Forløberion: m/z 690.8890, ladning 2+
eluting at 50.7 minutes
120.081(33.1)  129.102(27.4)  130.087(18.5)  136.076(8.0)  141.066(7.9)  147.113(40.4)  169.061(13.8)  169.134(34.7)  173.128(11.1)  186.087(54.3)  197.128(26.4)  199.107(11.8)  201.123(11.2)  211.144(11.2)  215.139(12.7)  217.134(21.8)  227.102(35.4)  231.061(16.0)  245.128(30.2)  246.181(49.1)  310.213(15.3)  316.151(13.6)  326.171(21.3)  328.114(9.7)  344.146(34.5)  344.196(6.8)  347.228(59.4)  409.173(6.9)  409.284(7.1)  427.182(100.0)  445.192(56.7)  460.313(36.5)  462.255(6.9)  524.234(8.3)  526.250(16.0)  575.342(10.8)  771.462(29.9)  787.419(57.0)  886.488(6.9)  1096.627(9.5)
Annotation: 147.113 -> y1 +K, 462.255 -> y4 +VES, 771.462 -> y7 +PLV, 1096.627 -> y10 +PEV, 186.087 -> b2 +AN, 129.102 -> y1-H2O, 130.087 -> y1-NH3, 169.061 -> b2-NH3
Leading candidate: ANVPEVPLVVESK (moderate, 80%); alternatively other (very low, 20%)

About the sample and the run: Sample details: material: conidial surface peptides (trypsin shaving); medium: potato dextrose agar. Protease used: trypsin. Source instrument: Q Exactive HF.